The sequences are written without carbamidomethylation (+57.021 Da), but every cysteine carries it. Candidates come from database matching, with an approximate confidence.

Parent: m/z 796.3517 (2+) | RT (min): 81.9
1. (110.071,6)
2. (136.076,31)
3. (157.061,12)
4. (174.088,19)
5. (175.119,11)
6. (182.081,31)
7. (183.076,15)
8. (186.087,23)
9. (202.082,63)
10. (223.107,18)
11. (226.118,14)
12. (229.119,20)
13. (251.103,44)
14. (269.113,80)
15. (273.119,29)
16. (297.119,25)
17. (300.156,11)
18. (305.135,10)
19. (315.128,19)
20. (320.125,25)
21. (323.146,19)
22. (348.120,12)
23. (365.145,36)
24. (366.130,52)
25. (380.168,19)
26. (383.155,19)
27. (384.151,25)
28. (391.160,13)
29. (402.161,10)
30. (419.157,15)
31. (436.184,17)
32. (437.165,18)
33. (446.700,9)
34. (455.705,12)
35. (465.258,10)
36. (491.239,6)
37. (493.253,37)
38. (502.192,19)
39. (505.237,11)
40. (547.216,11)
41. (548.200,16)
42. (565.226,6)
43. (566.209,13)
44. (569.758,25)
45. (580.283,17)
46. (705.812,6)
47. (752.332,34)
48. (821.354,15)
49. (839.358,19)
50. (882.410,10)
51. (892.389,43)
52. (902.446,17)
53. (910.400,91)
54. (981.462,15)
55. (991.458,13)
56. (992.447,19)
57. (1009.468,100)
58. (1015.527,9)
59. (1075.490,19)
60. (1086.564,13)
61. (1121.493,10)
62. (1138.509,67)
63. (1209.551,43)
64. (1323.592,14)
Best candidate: ANHGLSGDSAVEANSY (very strong)
Mods: none; Monoisotopic mass: 1590.6910 Da; Mass error: -1.4 ppm; Share of listed intensity explained: 81%; Bonds covered: 13 of 15; Order not shown by the fragments: A1-N2, G7-D8
Assignments:
y1 182.081
y2 269.113
y3 383.155
b2 186.087
b3 323.146
b4 380.168
b5 493.253
b6 580.283
b8 752.332
b9 839.358
b10 910.400
b10++ 455.705
b11 1009.468
b11++ 505.237
b12 1138.509
b12++ 569.758
b13 1209.551
b14 1323.592
b15++ 705.812
y2-H2O 251.103
y3-H2O 365.145
y3-NH3 366.130
y4-H2O 436.184
y4-NH3 437.165
y5-H2O 565.226
y5-NH3 566.209
b3-H2O 305.135
b9-H2O 821.354
b10-H2O 892.389
b10-H2O++ 446.700
b11-H2O 991.458
b11-NH3 992.447
b12-NH3 1121.493
a5 465.258
a10 882.410
int(NS-CO) 174.088
int(NS) 202.082
int(VE) 229.119
int(ANS) 273.119
int(EAN-H2O) 297.119
int(AVE) 300.156
int(EAN) 315.128
int(EANS) 402.161
Imm-H 110.071
Imm-Y 136.076

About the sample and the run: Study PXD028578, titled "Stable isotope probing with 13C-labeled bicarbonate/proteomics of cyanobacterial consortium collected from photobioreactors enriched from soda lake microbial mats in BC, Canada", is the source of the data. Taxon: Phormidium sp. OSCR. Experimental condition: material: cell pellet; treatment: 13C-bicarbonate (2% 13C); setting: stirred photobioreactor, 16:8 h light:dark. Proteolysis was carried out with trypsin. Instrument: Q Exactive (fragmentation by HCD).